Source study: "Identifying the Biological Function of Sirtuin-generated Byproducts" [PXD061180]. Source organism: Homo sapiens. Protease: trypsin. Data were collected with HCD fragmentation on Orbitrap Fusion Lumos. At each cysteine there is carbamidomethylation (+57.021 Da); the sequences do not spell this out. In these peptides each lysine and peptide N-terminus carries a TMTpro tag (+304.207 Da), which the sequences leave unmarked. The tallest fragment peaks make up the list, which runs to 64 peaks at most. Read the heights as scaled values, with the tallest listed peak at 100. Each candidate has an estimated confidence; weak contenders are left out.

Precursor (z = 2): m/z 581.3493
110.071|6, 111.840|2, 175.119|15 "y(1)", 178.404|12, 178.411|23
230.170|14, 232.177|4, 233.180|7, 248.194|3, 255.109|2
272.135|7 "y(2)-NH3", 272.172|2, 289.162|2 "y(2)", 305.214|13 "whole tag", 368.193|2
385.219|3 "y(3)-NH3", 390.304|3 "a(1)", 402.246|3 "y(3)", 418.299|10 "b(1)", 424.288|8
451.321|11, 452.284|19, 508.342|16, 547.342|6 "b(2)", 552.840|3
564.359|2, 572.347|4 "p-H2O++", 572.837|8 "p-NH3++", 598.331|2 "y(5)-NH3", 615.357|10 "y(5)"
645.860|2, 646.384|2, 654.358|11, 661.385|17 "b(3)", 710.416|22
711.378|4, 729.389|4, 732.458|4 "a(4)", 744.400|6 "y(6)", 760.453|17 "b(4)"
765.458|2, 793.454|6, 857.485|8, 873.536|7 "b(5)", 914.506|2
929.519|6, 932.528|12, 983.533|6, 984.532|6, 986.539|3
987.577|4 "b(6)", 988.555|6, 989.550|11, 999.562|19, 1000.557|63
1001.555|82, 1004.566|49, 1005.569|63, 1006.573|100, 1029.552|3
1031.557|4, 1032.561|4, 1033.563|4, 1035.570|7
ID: LENVLNR [very strong, 99%]
Chemical formula: C44[13C]7H89N13[15N]2O15
Precursor mass error: +0.2 ppm
Matched intensity: 18%
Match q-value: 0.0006
Organism: Homo sapiens
Neutral mass: 1160.684 Da
Stretches of unproven order: none